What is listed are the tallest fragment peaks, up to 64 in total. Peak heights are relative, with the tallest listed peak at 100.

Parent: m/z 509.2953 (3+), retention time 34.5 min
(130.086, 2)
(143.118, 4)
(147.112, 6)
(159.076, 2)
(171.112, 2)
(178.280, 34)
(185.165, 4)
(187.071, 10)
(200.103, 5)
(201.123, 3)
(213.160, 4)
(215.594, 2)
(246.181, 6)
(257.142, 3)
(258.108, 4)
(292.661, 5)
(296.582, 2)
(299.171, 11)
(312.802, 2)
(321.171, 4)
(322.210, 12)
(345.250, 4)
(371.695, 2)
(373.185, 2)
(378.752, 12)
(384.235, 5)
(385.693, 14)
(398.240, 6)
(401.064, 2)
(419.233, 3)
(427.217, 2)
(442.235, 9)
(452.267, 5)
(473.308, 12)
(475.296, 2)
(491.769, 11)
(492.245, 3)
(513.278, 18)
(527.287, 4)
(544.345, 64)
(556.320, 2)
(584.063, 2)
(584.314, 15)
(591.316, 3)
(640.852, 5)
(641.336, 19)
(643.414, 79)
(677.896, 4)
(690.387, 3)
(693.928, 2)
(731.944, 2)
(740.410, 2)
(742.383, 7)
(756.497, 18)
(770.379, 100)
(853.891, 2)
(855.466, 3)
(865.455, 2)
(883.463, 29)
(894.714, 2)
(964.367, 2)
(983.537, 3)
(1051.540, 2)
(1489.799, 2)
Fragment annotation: {"b7": 770.38, "y6": 643.41, "y5": 544.35, "b8": 883.46, "b6": 641.34, "y7": 756.50, "b4": 513.28, "b5": 584.31, "b7^2": 385.69, "y4": 473.31, "y6^2": 322.21, "y7^2": 378.75, "b9^2": 491.77, "VAQ internal": 299.17, "GE internal": 187.07, "b8^2": 442.24, "a7": 742.38, "y2": 246.18, "VAQV internal": 398.24, "y1": 147.11, "b12^2": 640.85, "b5^2": 292.66, "b3": 384.24, "AQ internal": 200.10, "IV internal": 213.16, "y3": 345.25, "VA-CO internal": 143.12, "EAG internal": 258.11, "b10^2": 527.29, "IV-CO internal": 185.17, "b6^2": 321.17, "a8": 855.47, "b13^2": 690.39, "b4^2": 257.14, "b11^2": 591.32, "VA internal": 171.11, "b8-H2O": 865.46, "GE-CO internal": 159.08, "a5": 556.32, "y1-NH3": 130.09}
Rank 1: RNLEAGEIVAQVVK 99%
PTMs: none
Elemental formula: C66H116N20O21
Calculated mass: 1524.8624 Da
Precursor error: +1.1 ppm
Bond coverage: 11 of 13
Source protein: Probable dual-specificity RNA methyltransferase RlmN (rlmN, O34617)
Neutral mass: 1524.864 Da

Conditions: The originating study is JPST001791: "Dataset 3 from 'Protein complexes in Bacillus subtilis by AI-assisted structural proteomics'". This sample is of Bacillus subtilis subsp. subtilis str. 168 origin. Recorded for this sample: strain: 168; material: cells, soluble proteome; treatment: in-cell crosslinking with DSSO; extract: crosslinked peptides enriched by cation exchange and size exclusion chromatography. The peptides result from digestion with trypsin. Spectrometer: Orbitrap Fusion Lumos.